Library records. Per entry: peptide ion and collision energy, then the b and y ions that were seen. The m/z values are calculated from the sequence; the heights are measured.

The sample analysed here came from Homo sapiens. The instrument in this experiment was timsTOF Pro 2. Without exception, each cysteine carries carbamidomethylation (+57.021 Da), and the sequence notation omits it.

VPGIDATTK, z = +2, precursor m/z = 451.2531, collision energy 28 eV
254.150 61 b3+
349.208 68 y3+
420.245 57 y4+
535.272 72 y5+
705.378 100 y7+
802.430 14 y8+

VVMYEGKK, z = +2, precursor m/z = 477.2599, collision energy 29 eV
275.208 21 y2+
332.229 24 y3+
461.272 31 y4+
624.335 87 y5+
755.376 100 y6+
854.444 27 y7+

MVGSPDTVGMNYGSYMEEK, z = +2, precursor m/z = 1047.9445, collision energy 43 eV
231.116 65 b2+
276.155 52 y2+
288.138 13 b3+
375.170 71 b4+
405.198 12 y3+
472.222 24 b5+
536.238 100 y4+
587.249 60 b6+
688.297 11 b7+
699.302 53 y5+
786.334 13 y6+
787.365 80 b8+
843.355 39 y7+
844.387 33 b9+
975.427 45 b10+
1006.419 46 y8+
1089.470 51 b11+
1120.462 36 y9+
1251.502 26 y10+
1252.534 47 b12+
1308.524 93 y11+
1309.555 40 b13+
1407.592 13 y12+
1508.640 11 y13+
1690.691 48 b16+

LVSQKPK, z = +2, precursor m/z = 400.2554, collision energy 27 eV
213.160 46 b2+
244.166 36 y2+
372.261 15 y3+
500.319 6 y4+
587.351 100 y5+
686.420 15 y6+

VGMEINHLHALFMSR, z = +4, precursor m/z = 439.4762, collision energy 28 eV
262.151 65 y2+
270.634 100 y4++
288.138 14 b3+
393.191 60 y3+
431.224 58 y7++
487.766 36 y8++
540.260 70 y4+
551.777 12 b10++
613.317 32 y10++
653.344 60 y5+
724.381 27 y6+
781.366 12 b7+
861.440 25 y7+
974.524 70 y8+
1111.583 12 y9+

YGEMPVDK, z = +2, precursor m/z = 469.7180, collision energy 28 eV
221.092 24 b2+
262.140 39 y2+
350.135 51 b3+
361.208 22 y3+
458.261 100 y4+
589.301 18 y5+
718.344 17 y6+
775.365 10 y7+

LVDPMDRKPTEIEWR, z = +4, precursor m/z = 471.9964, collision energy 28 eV
361.198 69 y2+
490.241 56 y3+
529.785 10 y8++
603.325 64 y4+
607.836 100 y9++
730.869 27 y11++
732.367 24 y5+
779.396 32 y12++
827.408 12 b7+
833.415 83 y6+
930.468 23 y7+

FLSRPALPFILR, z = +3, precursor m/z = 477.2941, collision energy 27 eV
288.203 33 y2+
323.208 72 y5++
401.287 32 y3+
504.293 91 b4+
548.355 67 y4+
585.361 69 y10++
601.346 26 b5+
628.382 12 b11++
641.903 87 y11++
645.408 100 y5+
672.383 59 b6+
758.492 15 y6+
785.467 15 b7+
829.529 24 y7+
882.520 14 b8+
926.582 51 y8+